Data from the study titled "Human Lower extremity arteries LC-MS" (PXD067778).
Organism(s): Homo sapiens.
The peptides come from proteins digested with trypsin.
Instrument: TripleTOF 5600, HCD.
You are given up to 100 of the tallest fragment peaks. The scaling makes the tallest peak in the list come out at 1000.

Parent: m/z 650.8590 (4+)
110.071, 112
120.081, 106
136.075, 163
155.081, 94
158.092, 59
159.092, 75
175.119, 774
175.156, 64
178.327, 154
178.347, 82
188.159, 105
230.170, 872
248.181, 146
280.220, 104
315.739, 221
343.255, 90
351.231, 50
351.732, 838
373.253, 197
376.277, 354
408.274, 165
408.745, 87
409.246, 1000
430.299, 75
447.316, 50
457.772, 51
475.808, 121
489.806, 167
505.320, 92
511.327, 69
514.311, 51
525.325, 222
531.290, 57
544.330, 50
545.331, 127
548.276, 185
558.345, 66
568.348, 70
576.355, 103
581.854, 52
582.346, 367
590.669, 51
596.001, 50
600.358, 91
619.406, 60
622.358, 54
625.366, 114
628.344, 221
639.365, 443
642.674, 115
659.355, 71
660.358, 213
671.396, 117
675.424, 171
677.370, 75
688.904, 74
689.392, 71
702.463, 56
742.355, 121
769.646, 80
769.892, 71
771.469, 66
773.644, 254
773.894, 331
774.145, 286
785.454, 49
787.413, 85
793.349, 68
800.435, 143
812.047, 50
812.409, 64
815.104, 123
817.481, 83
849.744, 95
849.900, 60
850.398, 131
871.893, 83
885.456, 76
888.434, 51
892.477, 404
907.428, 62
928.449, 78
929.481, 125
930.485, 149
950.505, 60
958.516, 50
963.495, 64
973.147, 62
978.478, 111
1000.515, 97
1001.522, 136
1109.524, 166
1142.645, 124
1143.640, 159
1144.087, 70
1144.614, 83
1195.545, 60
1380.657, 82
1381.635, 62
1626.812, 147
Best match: [TMT6plex]-K[TMT6plex]DDPLTNLNTAFDVAEK[TMT6plex], carrying a sodium ion in place of a proton (+21.982 Da) at an undetermined site
Certainty: strong, 90%
Close rivals: -
Protein: Alpha-actinin-1 (ACTN1, P12814)
Residues: 198-214
Taxon: Homo sapiens
Precursor neutral mass: 2599.407 Da
Explained peaks: {"376.277": "y_1", "505.320": "y_2", "576.355": "y_3", "675.424": "y_4", "787.413": "y_12^2", "892.477": "y_14^2", "702.463": "b_2", "351.732": "b_2^2", "817.481": "b_3", "409.246": "b_3^2", "457.772": "b_4^2", "514.311": "b_5^2", "963.495": "b_13^2", "558.345": "y_3-18", "120.081": "imm. F", "230.170": "whole tag"}